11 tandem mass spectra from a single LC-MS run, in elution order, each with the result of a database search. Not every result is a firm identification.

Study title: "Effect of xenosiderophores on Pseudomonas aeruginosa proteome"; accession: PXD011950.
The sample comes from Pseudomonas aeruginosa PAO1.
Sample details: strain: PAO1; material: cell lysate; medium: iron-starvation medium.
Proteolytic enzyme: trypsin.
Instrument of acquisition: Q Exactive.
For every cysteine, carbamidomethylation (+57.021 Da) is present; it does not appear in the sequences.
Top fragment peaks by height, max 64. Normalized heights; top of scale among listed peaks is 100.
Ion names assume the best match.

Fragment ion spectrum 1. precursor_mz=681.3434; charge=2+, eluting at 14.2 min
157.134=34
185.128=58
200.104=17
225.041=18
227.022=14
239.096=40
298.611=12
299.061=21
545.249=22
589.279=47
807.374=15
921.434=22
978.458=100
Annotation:
| m/z | ion |
|---|---|
| 921.43 | y9 |
| 978.46 | y10 |
| 589.28 | y12²⁺ |
| 185.13 | b2 |
| 545.25 | y11-NH3²⁺ |
| 157.13 | a2 |
| 200.10 | AQ internal |
Leading candidate: ALAQGGGDSQSSKR (weak)
Measured neutral mass: 1360.672 Da

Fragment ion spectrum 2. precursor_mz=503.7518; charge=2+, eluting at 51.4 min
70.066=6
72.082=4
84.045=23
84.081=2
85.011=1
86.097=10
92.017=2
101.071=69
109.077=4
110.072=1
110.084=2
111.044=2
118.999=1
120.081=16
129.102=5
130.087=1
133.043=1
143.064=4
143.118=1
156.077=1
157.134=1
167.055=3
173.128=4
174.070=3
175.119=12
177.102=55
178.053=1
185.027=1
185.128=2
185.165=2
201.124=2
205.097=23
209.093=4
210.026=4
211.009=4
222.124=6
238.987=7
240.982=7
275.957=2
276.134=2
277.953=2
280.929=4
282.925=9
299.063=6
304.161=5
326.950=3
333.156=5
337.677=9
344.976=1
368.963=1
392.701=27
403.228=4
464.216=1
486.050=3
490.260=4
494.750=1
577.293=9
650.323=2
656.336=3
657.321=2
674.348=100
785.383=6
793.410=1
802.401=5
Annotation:
| m/z | ion |
|---|---|
| 175.12 | y1 |
| 304.16 | y2 |
| 403.23 | y3 |
| 490.26 | y4 |
| 577.29 | y5 |
| 674.35 | y6 |
| 337.68 | y6²⁺ |
| 802.40 | y7 |
| 205.10 | b2 |
| 333.16 | b3 |
| 656.34 | y6-H2O |
| 657.32 | y6-NH3 |
| 785.38 | y7-NH3 |
| 392.70 | y7-H2O²⁺ |
| 177.10 | a2 |
| 494.75 | parent-H2O²⁺ |
| 276.13 | FQ internal |
| 70.07 | Imm-P |
| 72.08 | Imm-V |
| 84.05 | Imm-E-H2O |
| 101.07 | Imm-Q |
| 120.08 | Imm-F |
Leading candidate: GFQPSSVER (very strong)
Matched intensity: 75%
Protein match: Amino-acid acetyltransferase (argA, P22567)
Measured neutral mass: 1005.489 Da

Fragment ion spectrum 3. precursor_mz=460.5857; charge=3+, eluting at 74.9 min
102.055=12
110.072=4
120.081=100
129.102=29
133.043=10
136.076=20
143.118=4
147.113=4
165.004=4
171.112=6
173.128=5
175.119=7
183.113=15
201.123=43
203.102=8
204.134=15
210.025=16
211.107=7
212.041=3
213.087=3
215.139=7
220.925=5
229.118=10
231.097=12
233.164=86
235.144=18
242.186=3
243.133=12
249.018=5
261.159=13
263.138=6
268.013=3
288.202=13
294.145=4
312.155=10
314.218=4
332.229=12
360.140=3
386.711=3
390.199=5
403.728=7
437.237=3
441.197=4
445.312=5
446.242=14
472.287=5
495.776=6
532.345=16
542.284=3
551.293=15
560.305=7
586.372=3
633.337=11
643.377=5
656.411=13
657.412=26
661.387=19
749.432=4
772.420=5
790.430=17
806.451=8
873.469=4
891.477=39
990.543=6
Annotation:
| m/z | ion |
|---|---|
| 147.11 | y1 |
| 204.13 | y2 |
| 332.23 | y3 |
| 445.31 | y4 |
| 532.35 | y5 |
| 661.39 | y6 |
| 790.43 | y7 |
| 891.48 | y8 |
| 446.24 | y8²⁺ |
| 990.54 | y9 |
| 495.78 | y9²⁺ |
| 261.16 | b2 |
| 390.20 | b3 |
| 129.10 | y1-H2O |
| 314.22 | y3-H2O |
| 643.38 | y6-H2O |
| 772.42 | y7-H2O |
| 386.71 | y7-H2O²⁺ |
| 873.47 | y8-H2O |
| 437.24 | y8-H2O²⁺ |
| 551.29 | y10-H2O²⁺ |
| 233.16 | a2 |
| 173.13 | VT-CO internal |
| 183.11 | VT-H2O internal |
| 201.12 | VT internal |
| 203.10 | TE-CO internal |
| 211.11 | EV-H2O internal |
| 213.09 | TE-H2O internal |
| 215.14 | IE-CO internal |
| 229.12 | EV internal |
| 231.10 | TE internal |
| 242.19 | LK internal |
| 243.13 | IE internal |
| 360.14 | TEE internal |
| 102.06 | Imm-E |
| 120.08 | Imm-F |
Leading candidate: FIEVTEESLKGK (very strong)
Matched intensity: 71%
Protein match: Alkyl hydroperoxide reductase C (ahpC, Q02UU0)
Measured neutral mass: 1378.735 Da

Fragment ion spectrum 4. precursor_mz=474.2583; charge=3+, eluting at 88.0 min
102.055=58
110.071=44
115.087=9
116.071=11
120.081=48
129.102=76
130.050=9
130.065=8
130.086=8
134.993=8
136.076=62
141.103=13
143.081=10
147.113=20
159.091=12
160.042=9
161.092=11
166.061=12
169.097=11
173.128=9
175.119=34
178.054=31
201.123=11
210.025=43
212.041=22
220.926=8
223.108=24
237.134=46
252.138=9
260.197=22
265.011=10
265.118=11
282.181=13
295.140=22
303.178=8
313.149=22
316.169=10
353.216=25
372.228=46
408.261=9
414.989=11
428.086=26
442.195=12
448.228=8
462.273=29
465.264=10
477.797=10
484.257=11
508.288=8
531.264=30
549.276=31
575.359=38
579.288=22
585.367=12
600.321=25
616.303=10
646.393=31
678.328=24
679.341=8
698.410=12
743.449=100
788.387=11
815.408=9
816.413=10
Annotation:
| m/z | ion |
|---|---|
| 147.11 | y1 |
| 260.20 | y2 |
| 462.27 | y4 |
| 575.36 | y5 |
| 646.39 | y6 |
| 743.45 | y7 |
| 372.23 | y7²⁺ |
| 237.13 | b2 |
| 448.23 | b4 |
| 549.28 | b5 |
| 678.33 | b6 |
| 129.10 | y1-H2O |
| 130.09 | y1-NH3 |
| 531.26 | b5-H2O |
| 282.18 | PAL internal |
| 295.14 | PNT-H2O internal |
| 313.15 | PNT internal |
| 316.17 | LAM internal |
| 353.22 | PALA internal |
| 442.20 | PNTE internal |
| 484.26 | PALAM internal |
| 102.06 | Imm-E |
| 110.07 | Imm-H |
Leading candidate: VHPNTEPALAMLK (very strong)
Matched intensity: 53%
Protein match: Arginine N-succinyltransferase subunit beta (aruG, P80358)
Measured neutral mass: 1419.753 Da

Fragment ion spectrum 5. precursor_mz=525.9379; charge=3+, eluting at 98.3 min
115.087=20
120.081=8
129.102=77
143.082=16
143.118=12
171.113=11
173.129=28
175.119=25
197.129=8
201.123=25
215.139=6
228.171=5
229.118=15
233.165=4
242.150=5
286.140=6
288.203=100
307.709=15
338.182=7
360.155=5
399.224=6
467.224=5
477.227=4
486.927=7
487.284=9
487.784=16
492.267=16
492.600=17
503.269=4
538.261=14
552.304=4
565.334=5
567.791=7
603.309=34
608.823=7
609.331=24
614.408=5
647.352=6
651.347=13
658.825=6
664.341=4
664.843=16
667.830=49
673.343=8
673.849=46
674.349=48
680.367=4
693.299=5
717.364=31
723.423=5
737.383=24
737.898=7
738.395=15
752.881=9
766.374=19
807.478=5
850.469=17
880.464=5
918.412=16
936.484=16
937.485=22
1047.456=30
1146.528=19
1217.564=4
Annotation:
| m/z | ion |
|---|---|
| 175.12 | y1 |
| 288.20 | y2 |
| 647.35 | y5 |
| 503.27 | y8²⁺ |
| 567.79 | y9²⁺ |
| 603.31 | y10²⁺ |
| 667.83 | y11²⁺ |
| 717.36 | y12²⁺ |
| 752.88 | y13²⁺ |
| 143.08 | b2 |
| 242.15 | b3 |
| 658.83 | y11-H2O²⁺ |
| 115.09 | a2 |
| 360.16 | PFD internal |
| 120.08 | Imm-F |
Leading candidate: AAVEAEMARPFDLR (very strong)
Matched intensity: 32%
Protein match: PvdJ (pvdJ, Q9I181)
Measured neutral mass: 1574.792 Da

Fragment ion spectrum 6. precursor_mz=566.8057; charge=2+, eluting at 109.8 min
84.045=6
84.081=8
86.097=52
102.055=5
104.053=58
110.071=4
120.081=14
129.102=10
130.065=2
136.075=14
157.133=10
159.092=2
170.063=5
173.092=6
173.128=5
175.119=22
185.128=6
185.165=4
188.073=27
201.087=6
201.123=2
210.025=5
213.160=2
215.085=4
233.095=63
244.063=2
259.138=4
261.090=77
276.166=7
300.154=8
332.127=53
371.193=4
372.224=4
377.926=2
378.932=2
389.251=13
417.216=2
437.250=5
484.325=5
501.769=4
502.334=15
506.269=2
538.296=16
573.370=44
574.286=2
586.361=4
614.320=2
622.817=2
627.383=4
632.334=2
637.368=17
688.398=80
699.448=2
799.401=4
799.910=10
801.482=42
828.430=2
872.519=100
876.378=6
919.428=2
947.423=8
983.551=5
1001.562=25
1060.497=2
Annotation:
| m/z | ion |
|---|---|
| 175.12 | y1 |
| 276.17 | y2 |
| 389.25 | y3 |
| 502.33 | y4 |
| 573.37 | y5 |
| 688.40 | y6 |
| 801.48 | y7 |
| 872.52 | y8 |
| 1001.56 | y9 |
| 261.09 | b2 |
| 332.13 | b3 |
| 259.14 | y2-NH3 |
| 372.22 | y3-NH3 |
| 484.33 | y4-H2O |
| 983.55 | y9-H2O |
| 233.10 | a2 |
| 157.13 | AL-CO internal |
| 173.09 | EA-CO internal |
| 185.13 | AL internal |
| 201.09 | EA internal |
| 300.15 | ALD internal |
| 371.19 | ALDA internal |
| 84.05 | Imm-E-H2O |
| 86.10 | Imm-L/I |
| 102.06 | Imm-E |
| 104.05 | Imm-M |
Leading candidate: MEALDALLTR (very strong)
Matched intensity: 77%
Protein match: Putative NAD(P)H nitroreductase (PA3208, Q9HZ32)
Measured neutral mass: 1131.597 Da

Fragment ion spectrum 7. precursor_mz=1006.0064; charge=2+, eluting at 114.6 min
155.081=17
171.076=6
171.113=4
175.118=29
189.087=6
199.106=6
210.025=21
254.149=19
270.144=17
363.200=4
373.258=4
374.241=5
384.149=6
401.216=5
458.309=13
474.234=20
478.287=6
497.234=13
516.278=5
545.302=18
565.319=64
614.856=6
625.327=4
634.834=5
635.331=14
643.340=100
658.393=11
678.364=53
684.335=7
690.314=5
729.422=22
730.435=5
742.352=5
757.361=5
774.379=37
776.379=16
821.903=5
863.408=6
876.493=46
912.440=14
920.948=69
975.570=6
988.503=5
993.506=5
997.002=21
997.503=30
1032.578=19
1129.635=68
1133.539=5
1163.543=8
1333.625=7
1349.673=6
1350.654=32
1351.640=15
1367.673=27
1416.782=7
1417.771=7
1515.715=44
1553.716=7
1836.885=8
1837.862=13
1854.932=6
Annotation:
| m/z | ion |
|---|---|
| 175.12 | y1 |
| 478.29 | y3 |
| 678.36 | y5 |
| 993.51 | y8 |
| 1367.67 | y11 |
| 684.34 | y11²⁺ |
| 821.90 | y13²⁺ |
| 920.95 | y15²⁺ |
| 171.11 | b2 |
| 516.28 | b5 |
| 1333.63 | b12 |
| 1836.89 | b16 |
| 912.44 | y15-NH3²⁺ |
| 1515.72 | b14-H2O |
| 997.00 | parent-H2O²⁺ |
| 474.23 | PTFQ internal |
| 997.50 | parent-H2O²⁺+i |
Leading candidate: GIPTFQPYNLSDAEFRR (very strong)
Matched intensity: 33%
Protein match: chitinase (chiC, Q9I1H5)
Measured neutral mass: 2009.998 Da

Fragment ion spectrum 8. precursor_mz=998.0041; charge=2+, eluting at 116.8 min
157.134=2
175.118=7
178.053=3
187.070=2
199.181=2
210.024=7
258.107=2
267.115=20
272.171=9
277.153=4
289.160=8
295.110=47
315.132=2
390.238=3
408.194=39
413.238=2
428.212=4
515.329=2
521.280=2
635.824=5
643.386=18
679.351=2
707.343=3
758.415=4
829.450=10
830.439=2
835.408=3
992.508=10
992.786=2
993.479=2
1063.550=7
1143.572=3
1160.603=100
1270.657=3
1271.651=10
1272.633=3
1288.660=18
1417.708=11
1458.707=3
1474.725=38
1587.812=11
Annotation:
| m/z | ion |
|---|---|
| 175.12 | y1 |
| 289.16 | y2 |
| 515.33 | y4 |
| 643.39 | y5 |
| 758.42 | y6 |
| 829.45 | y7 |
| 992.51 | y8 |
| 1063.55 | y9 |
| 1160.60 | y10 |
| 1288.66 | y11 |
| 1417.71 | y12 |
| 1474.73 | y13 |
| 1587.81 | y14 |
| 295.11 | b2 |
| 408.19 | b3 |
| 521.28 | b4 |
| 707.34 | b6 |
| 1143.57 | y10-NH3 |
| 1270.66 | y11-H2O |
| 635.82 | y11-H2O²⁺ |
| 267.12 | a2 |
| 679.35 | a6 |
| 187.07 | GE internal |
| 258.11 | EQ internal |
| 277.15 | YL internal |
| 315.13 | GEQ internal |
| 390.24 | YLL internal |
| 413.24 | LLGE internal |
| 428.21 | LGEQ internal |
Leading candidate: MYLLGEQPAYADQLINR (very strong)
Matched intensity: 89%
Protein match: cAMP-binding protein A (cbpA, Q9HV93)
Measured neutral mass: 1993.994 Da

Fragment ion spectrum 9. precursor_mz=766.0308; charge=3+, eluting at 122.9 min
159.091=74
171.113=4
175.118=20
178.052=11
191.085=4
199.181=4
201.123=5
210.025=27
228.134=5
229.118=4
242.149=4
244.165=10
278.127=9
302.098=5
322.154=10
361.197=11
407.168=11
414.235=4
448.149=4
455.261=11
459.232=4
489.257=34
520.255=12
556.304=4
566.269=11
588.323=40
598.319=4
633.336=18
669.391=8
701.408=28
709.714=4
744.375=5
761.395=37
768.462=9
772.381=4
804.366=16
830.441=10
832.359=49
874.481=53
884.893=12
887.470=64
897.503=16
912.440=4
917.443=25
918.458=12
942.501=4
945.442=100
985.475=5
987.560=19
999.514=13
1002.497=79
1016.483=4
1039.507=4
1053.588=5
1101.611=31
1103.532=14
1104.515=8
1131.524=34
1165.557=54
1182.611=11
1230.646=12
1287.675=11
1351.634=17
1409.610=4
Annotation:
| m/z | ion |
|---|---|
| 175.12 | y1 |
| 361.20 | y2 |
| 489.26 | y3 |
| 588.32 | y4 |
| 701.41 | y5 |
| 887.47 | y7 |
| 1002.50 | y8 |
| 1165.56 | y9 |
| 1351.63 | y10 |
| 1039.51 | y17²⁺ |
| 832.36 | b8 |
| 945.44 | b9 |
| 1131.52 | b10 |
| 566.27 | b10²⁺ |
| 1409.61 | b12 |
| 985.48 | y8-NH3 |
| 191.09 | a2 |
| 804.37 | a8 |
| 917.44 | a9 |
| 1103.53 | a10 |
| 228.13 | VQ internal |
| 302.10 | DGE internal |
| 159.09 | Imm-W |
Leading candidate: SMADRDGVIWYDGELVQWR (very strong)
Matched intensity: 61%
Protein match: Branched-chain-amino-acid aminotransferase (ilvE, O86428)
Measured neutral mass: 2295.071 Da

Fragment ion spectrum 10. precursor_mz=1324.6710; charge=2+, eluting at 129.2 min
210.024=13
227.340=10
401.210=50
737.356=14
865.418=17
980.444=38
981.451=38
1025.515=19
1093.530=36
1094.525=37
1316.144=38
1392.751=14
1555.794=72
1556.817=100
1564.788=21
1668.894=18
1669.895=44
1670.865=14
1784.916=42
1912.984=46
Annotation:
| m/z | ion |
|---|---|
| 1555.79 | y13 |
| 1668.89 | y14 |
| 401.21 | b4 |
| 737.36 | b7 |
| 865.42 | b8 |
| 980.44 | b9 |
| 1093.53 | b10 |
| 1316.14 | parent-NH3²⁺ |
| 981.45 | b9+i |
| 1094.53 | b10+i |
Leading candidate: SLEAQAHQDLPFEQLVEALQPER (weak)
Measured neutral mass: 2647.327 Da

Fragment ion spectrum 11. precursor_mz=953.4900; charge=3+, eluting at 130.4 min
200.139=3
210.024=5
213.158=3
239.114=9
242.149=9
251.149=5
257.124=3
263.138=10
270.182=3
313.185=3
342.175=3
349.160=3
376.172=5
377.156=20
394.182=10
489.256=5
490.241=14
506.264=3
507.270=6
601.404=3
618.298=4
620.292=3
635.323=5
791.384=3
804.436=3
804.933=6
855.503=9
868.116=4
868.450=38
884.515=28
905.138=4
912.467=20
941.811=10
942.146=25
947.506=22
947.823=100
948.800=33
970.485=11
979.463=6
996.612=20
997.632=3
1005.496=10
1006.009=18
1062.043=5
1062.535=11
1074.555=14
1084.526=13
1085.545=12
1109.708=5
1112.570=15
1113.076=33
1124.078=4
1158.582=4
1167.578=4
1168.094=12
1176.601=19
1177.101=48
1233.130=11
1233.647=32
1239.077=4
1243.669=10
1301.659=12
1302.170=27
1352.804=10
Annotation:
| m/z | ion |
|---|---|
| 884.52 | y8 |
| 1243.67 | y11 |
| 804.44 | y14²⁺ |
| 912.47 | y16²⁺ |
| 1005.50 | y18²⁺ |
| 1062.04 | y19²⁺ |
| 1112.57 | y20²⁺ |
| 1176.60 | y21²⁺ |
| 1233.13 | y22²⁺ |
| 1301.66 | y23²⁺ |
| 868.12 | y23³⁺ |
| 257.12 | b2 |
| 394.18 | b3 |
| 507.27 | b4 |
| 635.32 | b5 |
| 313.19 | y6-NH3²⁺ |
| 1167.58 | y21-H2O²⁺ |
| 1168.09 | y21-NH3²⁺ |
| 239.11 | b2-H2O |
| 376.17 | b3-H2O |
| 377.16 | b3-NH3 |
| 489.26 | b4-H2O |
| 490.24 | b4-NH3 |
| 618.30 | b5-NH3 |
| 979.46 | b17-NH3²⁺ |
| 947.82 | parent-NH3³⁺ |
| 242.15 | LQ internal |
| 251.15 | HL internal |
| 804.93 | y14²⁺+i |
| 1062.54 | y19²⁺+i |
| 1113.08 | y20²⁺+i |
| 1177.10 | y21²⁺+i |
| 1302.17 | y23²⁺+i |
Leading candidate: QQHLQTLADSEAHRPFDLESGPLLR (strong)
Matched intensity: 59%
Protein match: PvdL (pvdL, Q9I157)
Measured neutral mass: 2857.448 Da